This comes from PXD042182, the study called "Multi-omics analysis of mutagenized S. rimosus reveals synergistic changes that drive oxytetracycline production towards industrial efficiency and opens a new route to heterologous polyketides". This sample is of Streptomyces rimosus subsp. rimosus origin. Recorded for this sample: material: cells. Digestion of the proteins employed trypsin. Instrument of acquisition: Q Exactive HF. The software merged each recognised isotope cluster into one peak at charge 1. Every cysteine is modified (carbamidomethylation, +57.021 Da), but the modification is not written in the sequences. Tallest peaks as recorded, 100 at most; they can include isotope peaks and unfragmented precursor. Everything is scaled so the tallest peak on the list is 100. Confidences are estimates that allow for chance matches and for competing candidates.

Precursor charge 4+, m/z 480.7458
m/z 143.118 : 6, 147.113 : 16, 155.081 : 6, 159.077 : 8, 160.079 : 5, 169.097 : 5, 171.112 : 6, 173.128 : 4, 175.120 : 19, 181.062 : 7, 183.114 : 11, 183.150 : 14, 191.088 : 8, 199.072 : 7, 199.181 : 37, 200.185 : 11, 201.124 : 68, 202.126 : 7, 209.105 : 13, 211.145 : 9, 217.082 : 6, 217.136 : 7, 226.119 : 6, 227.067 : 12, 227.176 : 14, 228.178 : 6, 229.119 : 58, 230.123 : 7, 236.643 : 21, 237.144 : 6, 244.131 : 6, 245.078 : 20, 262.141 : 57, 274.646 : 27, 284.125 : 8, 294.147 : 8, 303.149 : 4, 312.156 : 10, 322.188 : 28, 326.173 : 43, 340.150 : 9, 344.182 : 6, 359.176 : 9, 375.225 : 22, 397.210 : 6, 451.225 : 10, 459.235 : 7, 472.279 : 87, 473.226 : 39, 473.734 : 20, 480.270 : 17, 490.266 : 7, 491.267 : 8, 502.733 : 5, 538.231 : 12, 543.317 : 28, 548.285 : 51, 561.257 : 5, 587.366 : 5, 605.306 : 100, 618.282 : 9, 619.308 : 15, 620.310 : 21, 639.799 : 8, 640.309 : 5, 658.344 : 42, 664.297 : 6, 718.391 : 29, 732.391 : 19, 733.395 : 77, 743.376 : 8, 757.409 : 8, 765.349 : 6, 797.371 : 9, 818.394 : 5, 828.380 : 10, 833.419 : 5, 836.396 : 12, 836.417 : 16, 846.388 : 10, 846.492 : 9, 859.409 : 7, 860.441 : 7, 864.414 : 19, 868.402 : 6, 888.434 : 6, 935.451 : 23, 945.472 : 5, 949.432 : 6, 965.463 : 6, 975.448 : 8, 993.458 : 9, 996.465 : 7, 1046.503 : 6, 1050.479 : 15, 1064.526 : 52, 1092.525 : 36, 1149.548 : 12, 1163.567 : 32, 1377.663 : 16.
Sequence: VEVTAHNHGFAVDAPLDK (99%)
Theoretical neutral mass: 1918.9537 Da; Cleavages seen: 10 of 17
Fragment annotation: 147.113 [y1], 262.141 [y2], 375.225 [y3], 472.279 [y4], 236.643 [y4 2+], 543.317 [y5], 658.344 [y6], 757.409 [y7], 229.119 [b2], 888.434 [b8], 1092.525 [b10], 1163.567 [b11], 1377.663 [b13], 244.131 [y2-H2O], 201.124 [a2], 860.441 [a8], 1064.526 [a10], 284.125 [int(DAP)], 326.173 [int(PLD)], 397.210 [int(DAPL)], 202.126 [a2 isotope], 230.123 [b2 isotope], 237.144 [y4 2+ isotope]